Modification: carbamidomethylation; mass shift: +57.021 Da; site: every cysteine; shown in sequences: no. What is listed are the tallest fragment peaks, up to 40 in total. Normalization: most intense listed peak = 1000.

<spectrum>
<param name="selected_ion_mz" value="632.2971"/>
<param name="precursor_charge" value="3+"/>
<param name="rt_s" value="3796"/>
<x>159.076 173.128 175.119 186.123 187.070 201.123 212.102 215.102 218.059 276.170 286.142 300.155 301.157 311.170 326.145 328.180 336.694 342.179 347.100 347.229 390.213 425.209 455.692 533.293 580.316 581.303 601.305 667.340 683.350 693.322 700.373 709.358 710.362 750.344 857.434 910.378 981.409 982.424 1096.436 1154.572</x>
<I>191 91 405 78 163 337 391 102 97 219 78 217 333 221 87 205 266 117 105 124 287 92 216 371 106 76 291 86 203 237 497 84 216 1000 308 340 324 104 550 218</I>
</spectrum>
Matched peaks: 159.076 int. DA-CO; 173.128 int. SI-CO; 187.070 int. DA; 201.123 int. SI; 212.102 int. NP; 215.102 int. VD; 218.059 int. CG; 276.170 b2; 286.142 int. VDA; 301.157 b5^2+; 311.170 int. PNV; 326.145 int. NPN; 342.179 b6-NH3^2+; 347.100 int. DAC; 347.229 y3; 390.213 b3; 455.692 y8^2+; 533.293 y5; 601.305 b5; 683.350 b6-NH3; 693.322 y6; 700.373 b6; 750.344 y7; 910.378 y8; 981.409 y9; 1096.436 y10
What it could be:
#1 FKNPNVVDACGCGESIK, probability 99%
Modifications: only the fixed ones
Formula: C79H127N23O27S2
Matched intensity: 74%
Bond coverage: 11 of 16
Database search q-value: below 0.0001
Source protein: Iron-sulfur cluster assembly accessory protein (SPO2620, Q5LQ76)
Residues: 100-116
Species: Ruegeria pomeroyi
Stretches of unproven order: F1-K2, P4-N5, G13-E14, S15-K17

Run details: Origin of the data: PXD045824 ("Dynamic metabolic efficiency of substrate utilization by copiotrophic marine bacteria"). The study's record names Alteromonas macleodii and Ruegeria pomeroyi DSS-3. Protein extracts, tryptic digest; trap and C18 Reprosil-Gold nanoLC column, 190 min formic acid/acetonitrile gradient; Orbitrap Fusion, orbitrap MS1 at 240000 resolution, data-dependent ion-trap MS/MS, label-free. The digest was prepared with trypsin. The data come from Orbitrap Fusion.